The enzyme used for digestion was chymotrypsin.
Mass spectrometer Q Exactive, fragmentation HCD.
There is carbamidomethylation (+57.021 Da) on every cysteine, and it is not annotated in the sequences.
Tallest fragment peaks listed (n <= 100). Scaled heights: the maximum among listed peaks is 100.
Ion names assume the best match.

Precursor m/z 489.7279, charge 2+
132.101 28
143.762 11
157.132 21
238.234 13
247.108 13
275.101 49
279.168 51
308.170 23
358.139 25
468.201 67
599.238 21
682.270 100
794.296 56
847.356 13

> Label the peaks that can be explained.
132.101 = y_1 +L, 279.168 = y_2 +F, 308.170 = b_3 +HGI, 468.201 = b_4 +C, 599.238 = b_5 +M, 847.356 = b_7 +TF, 682.270 = b_6-H2O

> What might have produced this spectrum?
HGICMTFL
Conf.: very high
Could also be: none

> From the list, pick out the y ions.
y1 and y2.

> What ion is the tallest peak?
The peak at m/z 682.270 is b_6-H2O: the first 6 residues (HGICMT), charge 1+ after loss of water.